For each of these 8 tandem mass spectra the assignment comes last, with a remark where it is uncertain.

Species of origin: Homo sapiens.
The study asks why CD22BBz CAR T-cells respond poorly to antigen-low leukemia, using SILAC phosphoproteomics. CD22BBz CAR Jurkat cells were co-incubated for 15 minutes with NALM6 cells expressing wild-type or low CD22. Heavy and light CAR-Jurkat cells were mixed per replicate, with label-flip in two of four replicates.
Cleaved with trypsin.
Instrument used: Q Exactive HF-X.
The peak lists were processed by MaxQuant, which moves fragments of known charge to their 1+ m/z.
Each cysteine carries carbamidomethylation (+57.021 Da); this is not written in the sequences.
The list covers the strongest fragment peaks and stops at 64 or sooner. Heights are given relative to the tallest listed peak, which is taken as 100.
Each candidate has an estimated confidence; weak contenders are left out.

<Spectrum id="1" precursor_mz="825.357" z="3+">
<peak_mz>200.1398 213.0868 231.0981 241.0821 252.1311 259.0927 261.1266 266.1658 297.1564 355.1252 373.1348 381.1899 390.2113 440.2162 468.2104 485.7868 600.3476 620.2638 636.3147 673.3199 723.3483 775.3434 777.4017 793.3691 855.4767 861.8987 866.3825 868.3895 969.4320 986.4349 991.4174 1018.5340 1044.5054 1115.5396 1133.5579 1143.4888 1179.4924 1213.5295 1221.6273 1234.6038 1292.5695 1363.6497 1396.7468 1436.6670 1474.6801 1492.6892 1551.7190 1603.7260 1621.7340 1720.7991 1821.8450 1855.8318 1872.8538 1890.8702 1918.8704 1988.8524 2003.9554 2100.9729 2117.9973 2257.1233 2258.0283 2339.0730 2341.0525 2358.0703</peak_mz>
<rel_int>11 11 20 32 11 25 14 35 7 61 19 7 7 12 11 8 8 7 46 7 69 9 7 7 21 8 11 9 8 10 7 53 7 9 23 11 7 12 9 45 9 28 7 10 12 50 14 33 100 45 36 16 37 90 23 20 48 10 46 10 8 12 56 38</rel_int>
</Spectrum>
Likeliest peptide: EENLS(ph)TVEEETDYK(+4)SPSADDK(+4) 0.70; alternatively EENLST(ph)VEEETDYK(+4)SPSADDK(+4) 0.25
Labelled peaks, assuming the first:
a2: 231.0981
b2-H2O: 241.0821
b2: 259.0927
y5-H2O^2: 261.1266
y2: 266.1658
b3-H2O: 355.1252
b3: 373.1348
y3: 381.1899
b4-H2O: 468.2104
y6: 636.3147
y12-H2O^2: 673.3199
y7: 723.3483
y8: 855.4767
y9: 1018.5340
y10-H2O: 1115.5396
y10: 1133.5579
y11: 1234.6038
y12: 1363.6497
y13-H2O: 1474.6801
y13: 1492.6892
y14-H2O: 1603.7260
y14: 1621.7340
y15: 1720.7991
y16: 1821.8450
y17-H3PO4: 1890.8702
y17: 1988.8524
y18-H3PO4: 2003.9554
y19-H3PO4: 2117.9973

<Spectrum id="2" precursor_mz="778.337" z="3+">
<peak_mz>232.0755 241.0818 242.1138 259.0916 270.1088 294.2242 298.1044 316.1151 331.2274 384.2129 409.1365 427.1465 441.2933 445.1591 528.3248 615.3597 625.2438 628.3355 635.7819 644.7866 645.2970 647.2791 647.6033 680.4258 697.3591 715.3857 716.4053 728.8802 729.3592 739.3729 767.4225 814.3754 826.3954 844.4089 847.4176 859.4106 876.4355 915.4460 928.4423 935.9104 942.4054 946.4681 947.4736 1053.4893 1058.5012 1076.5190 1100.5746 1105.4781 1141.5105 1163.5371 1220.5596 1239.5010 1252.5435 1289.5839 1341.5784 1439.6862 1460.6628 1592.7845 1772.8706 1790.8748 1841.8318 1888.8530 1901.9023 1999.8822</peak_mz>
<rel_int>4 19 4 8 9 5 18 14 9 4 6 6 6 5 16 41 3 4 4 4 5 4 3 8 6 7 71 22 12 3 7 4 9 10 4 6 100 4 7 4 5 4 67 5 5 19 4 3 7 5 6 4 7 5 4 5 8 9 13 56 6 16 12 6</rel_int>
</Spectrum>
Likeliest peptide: EGEEPTK(+4)GNS(ph)GSEACTSSFLR(+6) 0.95
Labelled peaks:
internal-AC: 232.0755
internal-EE-H2O: 241.0818
internal-EE: 259.0916
y2: 294.2242
b3-H2O: 298.1044
b3: 316.1151
internal-PTK(+4): 331.2274
b4-H2O: 427.1465
y3: 441.2933
b4: 445.1591
y4: 528.3248
y5: 615.3597
b6-H2O: 625.2438
b13-H3PO4^2: 644.7866
y12-H3PO4^2: 645.2970
y6: 716.4053
y16-H3PO4^2: 847.4176
y7-NH3: 859.4106
y7: 876.4355
b9-H2O: 928.4423
y8: 947.4736
y20-H3PO4^2: 1053.4893
y9-H2O: 1058.5012
y9: 1076.5190
y11: 1220.5596
y12-H3PO4: 1289.5839
y14-H3PO4: 1460.6628
y15-H3PO4: 1592.7845
y17-H3PO4: 1790.8748
y17: 1888.8530
y18-H2O: 1999.8822

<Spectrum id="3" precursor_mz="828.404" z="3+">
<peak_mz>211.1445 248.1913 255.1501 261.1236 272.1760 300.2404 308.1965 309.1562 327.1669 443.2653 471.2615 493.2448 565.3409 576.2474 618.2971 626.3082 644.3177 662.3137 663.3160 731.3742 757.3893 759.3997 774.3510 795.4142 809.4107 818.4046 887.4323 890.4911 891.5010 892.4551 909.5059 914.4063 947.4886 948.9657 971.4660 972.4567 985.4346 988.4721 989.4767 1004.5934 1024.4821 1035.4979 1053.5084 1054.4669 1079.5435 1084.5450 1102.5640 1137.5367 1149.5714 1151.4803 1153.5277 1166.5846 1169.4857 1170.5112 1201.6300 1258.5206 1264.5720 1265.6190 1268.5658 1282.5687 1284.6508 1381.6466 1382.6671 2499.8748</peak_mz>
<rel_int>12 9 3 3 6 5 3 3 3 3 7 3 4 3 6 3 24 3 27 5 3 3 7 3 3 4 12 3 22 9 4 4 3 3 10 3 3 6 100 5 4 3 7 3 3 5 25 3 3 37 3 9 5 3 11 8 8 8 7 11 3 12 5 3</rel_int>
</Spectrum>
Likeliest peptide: LPPYPYSS(ph)PSLVLPTQPHT(ph)PK(+4) 0.90; alternatively LPPYPYS(ph)SPSLVLPTQPHT(ph)PK(+4) 0.05
Labelled peaks, assuming the first:
b2: 211.1445
y2: 248.1913
internal-PY: 261.1236
b3: 308.1965
internal-PTQ-H2O: 309.1562
internal-PTQ: 327.1669
a4: 443.2653
b4: 471.2615
y5-H3PO4: 565.3409
internal-PPYPY: 618.2971
y5: 663.3160
b6: 731.3742
y6-NH3: 774.3510
b7: 818.4046
b8-H3PO4: 887.4323
y8-H3PO4: 891.5010
y8-H2O: 971.4660
y8-NH3: 972.4567
y8: 989.4767
y9-H3PO4: 1004.5934
y9-H2O: 1084.5450
y9: 1102.5640
b10-H2O: 1151.4803
b10: 1169.4857
y10: 1201.6300
b11-H2O: 1264.5720
b11: 1282.5687
b12: 1381.6466

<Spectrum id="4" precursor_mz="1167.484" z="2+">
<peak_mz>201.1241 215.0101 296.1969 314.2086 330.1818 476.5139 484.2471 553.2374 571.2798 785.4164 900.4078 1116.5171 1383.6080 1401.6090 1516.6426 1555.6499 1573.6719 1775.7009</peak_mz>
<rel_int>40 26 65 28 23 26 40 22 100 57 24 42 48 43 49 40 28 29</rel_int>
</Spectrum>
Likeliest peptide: LSLFSDGDS(ph)SESEDTLSSSER(+6) 0.50; alternatively LSLFSDGDSS(ph)ESEDTLSSSER(+6) 0.50
Labelled peaks, assuming the first:
b2: 201.1241
b3-H2O: 296.1969
b3: 314.2086
y4: 484.2471
y5: 571.2798
y7: 785.4164
y10: 1116.5171
y13-H3PO4: 1401.6090
y14-H3PO4: 1516.6426
y15-H3PO4: 1573.6719

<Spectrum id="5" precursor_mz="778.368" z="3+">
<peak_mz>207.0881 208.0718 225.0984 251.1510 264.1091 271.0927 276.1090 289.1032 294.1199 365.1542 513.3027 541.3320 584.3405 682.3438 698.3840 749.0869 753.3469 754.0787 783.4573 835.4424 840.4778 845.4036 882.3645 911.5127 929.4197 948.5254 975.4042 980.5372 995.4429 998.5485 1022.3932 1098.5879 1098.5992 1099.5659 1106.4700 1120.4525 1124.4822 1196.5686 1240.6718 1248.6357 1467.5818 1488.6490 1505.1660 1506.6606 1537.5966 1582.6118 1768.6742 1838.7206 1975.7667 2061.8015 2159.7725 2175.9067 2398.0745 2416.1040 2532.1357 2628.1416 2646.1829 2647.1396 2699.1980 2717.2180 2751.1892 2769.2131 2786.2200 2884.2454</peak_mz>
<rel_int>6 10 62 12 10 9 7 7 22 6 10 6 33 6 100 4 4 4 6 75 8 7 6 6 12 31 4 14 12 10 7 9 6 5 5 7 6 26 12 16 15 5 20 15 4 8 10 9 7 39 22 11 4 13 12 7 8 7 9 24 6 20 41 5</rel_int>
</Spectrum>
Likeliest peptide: R(+6)QLHLEGASLELSDDDTES(ph)K(+4) 0.50; alternatively R(+6)QLHLEGASLELS(ph)DDDTESK(+4) 0.25; alternatively R(+6)QLHLEGASLELSDDDT(ph)ESK(+4) 0.15
Labelled peaks, assuming the first:
b4: 541.3320
b6: 783.4573
b7: 840.4778
y8-H3PO4: 882.3645
b8: 911.5127
b9-H2O: 980.5372
y9-H3PO4: 995.4429
b9: 998.5485
y10-H3PO4: 1124.4822
b11: 1240.6718

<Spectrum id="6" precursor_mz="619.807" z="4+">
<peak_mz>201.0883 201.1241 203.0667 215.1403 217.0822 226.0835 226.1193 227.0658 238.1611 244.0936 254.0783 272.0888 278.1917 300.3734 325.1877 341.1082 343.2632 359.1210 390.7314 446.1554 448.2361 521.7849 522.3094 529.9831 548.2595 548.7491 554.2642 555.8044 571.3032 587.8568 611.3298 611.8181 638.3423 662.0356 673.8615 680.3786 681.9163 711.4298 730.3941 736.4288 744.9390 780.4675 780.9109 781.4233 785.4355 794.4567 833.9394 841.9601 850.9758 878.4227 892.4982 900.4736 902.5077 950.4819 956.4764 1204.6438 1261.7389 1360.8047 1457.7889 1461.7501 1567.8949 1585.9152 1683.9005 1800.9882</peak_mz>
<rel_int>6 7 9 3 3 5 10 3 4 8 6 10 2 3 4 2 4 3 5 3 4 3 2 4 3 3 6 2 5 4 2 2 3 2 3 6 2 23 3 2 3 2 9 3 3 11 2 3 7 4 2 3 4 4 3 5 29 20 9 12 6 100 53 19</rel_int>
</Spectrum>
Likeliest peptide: DSSSSLTDPQVSYVK(+4)S(ph)PAAER(+6)R(+6) 0.99
Labelled peaks:
internal-AE: 201.0883
internal-SL: 201.1241
b2: 203.0667
internal-LT: 215.1403
internal-TD: 217.0822
internal-PQ: 226.1193
b3-H2O: 272.0888
internal-PQV: 325.1877
y2: 343.2632
b4-H2O: 359.1210
y7-H3PO4^2: 390.7314
b5-H2O: 446.1554
y10-H3PO4^2: 587.8568
y6: 711.4298
y13-H3PO4^2: 744.9390
y14-NH3^2: 833.9394
y15-H3PO4^2: 850.9758
y7: 878.4227
y16^2: 950.4819
y11-H3PO4: 1261.7389
y12-H3PO4: 1360.8047
y14-H3PO4: 1585.9152
y14: 1683.9005

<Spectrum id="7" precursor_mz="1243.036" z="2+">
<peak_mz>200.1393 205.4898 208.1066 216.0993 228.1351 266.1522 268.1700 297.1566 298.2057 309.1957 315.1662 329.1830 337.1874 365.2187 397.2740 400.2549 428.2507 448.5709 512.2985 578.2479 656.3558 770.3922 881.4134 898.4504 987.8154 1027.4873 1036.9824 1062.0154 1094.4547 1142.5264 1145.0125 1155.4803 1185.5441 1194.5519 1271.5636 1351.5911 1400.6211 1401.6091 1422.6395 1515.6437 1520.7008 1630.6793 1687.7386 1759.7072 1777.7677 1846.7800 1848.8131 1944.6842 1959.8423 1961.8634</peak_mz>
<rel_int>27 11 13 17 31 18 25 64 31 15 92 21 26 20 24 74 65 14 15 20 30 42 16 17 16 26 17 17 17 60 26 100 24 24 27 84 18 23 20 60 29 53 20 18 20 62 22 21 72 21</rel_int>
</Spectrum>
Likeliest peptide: VTNIIS(ph)FDDEEDEQNSGDVFK(+4) 0.99
Labelled peaks:
internal-NI-CO: 200.1393
internal-TN: 216.0993
internal-NI: 228.1351
b3-H2O: 297.1566
y2: 298.2057
b3: 315.1662
internal-TNI: 329.1830
y3: 397.2740
a4: 400.2549
b4: 428.2507
y4: 512.2985
y6: 656.3558
y7: 770.3922
y8-NH3: 881.4134
y8: 898.4504
y9: 1027.4873
y18-H3PO4^2: 1036.9824
y10: 1142.5264
y11: 1271.5636
y12: 1400.6211
y13: 1515.6437
y14: 1630.6793
y15-H2O: 1759.7072
y15: 1777.7677
y16-H3PO4: 1846.7800
y17-H3PO4: 1959.8423

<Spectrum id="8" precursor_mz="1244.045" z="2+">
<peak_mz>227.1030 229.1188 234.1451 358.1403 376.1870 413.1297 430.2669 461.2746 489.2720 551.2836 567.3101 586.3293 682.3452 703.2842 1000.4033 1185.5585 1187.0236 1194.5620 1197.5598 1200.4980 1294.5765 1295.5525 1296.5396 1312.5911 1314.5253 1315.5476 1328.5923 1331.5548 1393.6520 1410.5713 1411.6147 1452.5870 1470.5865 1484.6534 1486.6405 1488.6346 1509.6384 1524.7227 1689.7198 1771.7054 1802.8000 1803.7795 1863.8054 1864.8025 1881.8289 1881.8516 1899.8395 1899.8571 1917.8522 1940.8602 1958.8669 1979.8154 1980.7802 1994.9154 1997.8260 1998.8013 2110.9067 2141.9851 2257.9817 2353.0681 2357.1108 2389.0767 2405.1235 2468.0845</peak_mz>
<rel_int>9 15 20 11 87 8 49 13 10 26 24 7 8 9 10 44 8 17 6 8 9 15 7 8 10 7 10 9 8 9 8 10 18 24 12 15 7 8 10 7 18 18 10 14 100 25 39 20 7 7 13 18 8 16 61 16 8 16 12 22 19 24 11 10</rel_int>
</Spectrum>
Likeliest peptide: LDFLPEMMVDHCSLNSS(ph)PVSK isolated at M+1 0.90
Labelled peaks:
internal-PE: 227.1030
b2: 229.1188
y2: 234.1451
b3: 376.1870
y4: 430.2669
a4: 461.2746
b4: 489.2720
b5: 586.3293
internal-PEMMVD: 703.2842
y20^2: 1187.0236
precursor-H3PO4^2: 1194.5620
y11-H3PO4: 1197.5598
y11: 1295.5525
y12-H3PO4: 1312.5911
b11: 1328.5923
y12: 1410.5713
b12: 1488.6346
y13: 1509.6384
y15: 1771.7054
b15: 1802.8000
y17-H3PO4: 1899.8395
b17-H3PO4: 1958.8669
y17-H2O: 1979.8154
y17-NH3: 1980.7802
y17: 1997.8260
y18: 2110.9067
y19: 2257.9817